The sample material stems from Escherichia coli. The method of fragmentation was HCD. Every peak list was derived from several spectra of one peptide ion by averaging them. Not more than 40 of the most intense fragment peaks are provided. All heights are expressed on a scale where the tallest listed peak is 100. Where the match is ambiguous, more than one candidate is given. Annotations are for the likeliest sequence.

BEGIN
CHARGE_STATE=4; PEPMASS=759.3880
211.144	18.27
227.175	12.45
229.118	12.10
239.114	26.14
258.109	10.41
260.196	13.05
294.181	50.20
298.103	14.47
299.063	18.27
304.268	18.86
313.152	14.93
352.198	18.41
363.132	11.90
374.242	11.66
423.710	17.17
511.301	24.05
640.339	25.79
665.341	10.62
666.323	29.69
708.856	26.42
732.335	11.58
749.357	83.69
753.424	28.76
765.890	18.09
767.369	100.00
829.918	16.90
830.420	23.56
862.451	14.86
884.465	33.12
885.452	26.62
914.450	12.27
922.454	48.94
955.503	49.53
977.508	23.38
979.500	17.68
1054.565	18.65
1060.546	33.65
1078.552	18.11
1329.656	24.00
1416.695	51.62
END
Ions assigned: y2 +LK = 260.196; y3 +N = 374.242; y4 +H = 511.301; y5 +E = 640.339; y6 +L = 753.424; y7 +M = 884.465; y8 +A = 955.503; y9 +V = 1054.565; y11 +GW(diox) = 1329.656; y11++ = 665.341; y12 +S = 1416.695; y12++ = 708.856; y14++ +EI = 829.918; y16++ +GQ = 922.454; b2 +TH = 239.114; b3 +L = 352.198; b6 +QDA = 666.323; b7 +T = 767.369; b9 +PL = 977.508; b10 +T = 1078.552; b7-H2O = 749.357; b8-H2O++ = 423.710; b10-H2O = 1060.546; int(PL) = 211.144; int(QE) = 258.109; int(SGW(diox)) = 363.132; y14++ isotope = 830.420
Interpretation: THLQDATPLTLGQEISGW(diox)VAMLEHNLK, 99%
Chemical formula: C133H212N36O43S
Theoretical neutral mass: 3033.5230 Da
Explained intensity: 77%
Protein: Fumarate hydratase class II (fumC, P05042)
Organism: Escherichia coli
Order not shown by the fragments: T1-H2, Q4-A6, P8-L9, G12-Q13, E14-I15, G17-W18, L26-K27